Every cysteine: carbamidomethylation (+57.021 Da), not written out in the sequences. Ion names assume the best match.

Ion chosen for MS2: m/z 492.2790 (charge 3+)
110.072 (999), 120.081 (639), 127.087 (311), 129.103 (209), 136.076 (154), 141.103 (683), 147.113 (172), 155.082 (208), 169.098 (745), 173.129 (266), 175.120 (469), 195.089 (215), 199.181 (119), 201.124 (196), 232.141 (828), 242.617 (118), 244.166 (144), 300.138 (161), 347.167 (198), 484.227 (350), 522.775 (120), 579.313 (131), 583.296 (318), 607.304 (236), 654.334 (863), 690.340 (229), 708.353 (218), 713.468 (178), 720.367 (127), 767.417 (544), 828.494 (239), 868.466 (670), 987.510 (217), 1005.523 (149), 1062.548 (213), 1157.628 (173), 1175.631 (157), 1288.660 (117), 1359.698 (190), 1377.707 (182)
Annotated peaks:
m/z 175.120: y1
m/z 720.367: y7
m/z 201.124: b2
m/z 173.129: a2
What it could be:
#1 TVIGTVLASSSVANR (prob. 60%)

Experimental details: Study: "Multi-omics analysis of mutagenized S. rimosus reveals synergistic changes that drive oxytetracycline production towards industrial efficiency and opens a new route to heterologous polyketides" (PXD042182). Sample source (organism): Streptomyces rimosus subsp. rimosus. Sample conditions: material: cells. Proteolytic enzyme: trypsin. Analysis was carried out on Q Exactive HF. Fragments with a clear isotope pattern were recalculated as singly charged ions.